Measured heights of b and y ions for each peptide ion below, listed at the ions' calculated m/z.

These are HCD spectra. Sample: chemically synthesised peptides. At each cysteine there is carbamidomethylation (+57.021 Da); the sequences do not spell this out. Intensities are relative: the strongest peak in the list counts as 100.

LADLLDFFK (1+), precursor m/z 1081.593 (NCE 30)
147.113=17 (y1)
185.128=7 (b2)
294.181=32 (y2)
300.155=100 (b3)
413.239=51 (b4)
441.250=60 (y3)
526.324=17 (b5)
556.277=56 (y4)
641.350=30 (b6)
669.361=25 (y5)
782.445=31 (y6)
788.419=20 (b7)
897.472=13 (y7)

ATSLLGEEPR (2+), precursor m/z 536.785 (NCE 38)
173.092=12 (b2)
175.119=8 (y1)
260.124=6 (b3)
272.172=65 (y2)
373.208=3 (b4)
401.214=10 (y3)
530.257=7 (y4)
587.278=100 (y5)
700.362=70 (y6)
813.446=16 (y7)
900.479=33 (y8)
1001.526=1 (y9)

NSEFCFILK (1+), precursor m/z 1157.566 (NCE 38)
147.113=17 (y1)
202.082=90 (b2)
260.197=27 (y2)
331.125=100 (b3)
373.281=10 (y3)
478.193=33 (b4)
520.349=9 (y4)
638.224=10 (b5)
827.448=4 (y6)

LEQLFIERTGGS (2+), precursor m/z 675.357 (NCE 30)
106.050=2 (y1)
163.071=2 (y2)
243.134=34 (b2)
321.140=3 (y4)
360.188=1 (y7^2)
371.193=65 (b3)
433.722=2 (y8^2)
477.242=19 (y5)
484.277=14 (b4)
490.264=1 (y9^2)
554.293=4 (y10^2)
606.284=47 (y6)
631.345=7 (b5)
719.368=61 (y7)
744.429=2 (b6)
866.437=100 (y8)
979.521=43 (y9)
1029.573=4 (b8)
1107.579=18 (y10)
1130.620=2 (b9)
1236.622=3 (y11)

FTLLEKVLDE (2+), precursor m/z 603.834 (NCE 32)
148.060=28 (y1)
249.123=79 (b2)
263.087=59 (y2)
362.207=22 (b3)
603.335=55 (y5)
604.334=25 (b5)
732.377=90 (y6)
831.497=30 (b7)
845.461=100 (y7)
944.582=19 (b8)
958.546=71 (y8)

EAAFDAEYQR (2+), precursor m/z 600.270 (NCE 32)
175.119=13 (y1)
201.087=35 (b2)
272.124=17 (b3)
303.178=8 (y2)
464.712=2 (y7^2)
466.241=33 (y3)
534.219=1 (b5)
595.283=27 (y4)
666.321=75 (y5)
781.348=100 (y6)
928.416=44 (y7)
999.453=32 (y8)
1070.490=2 (y9)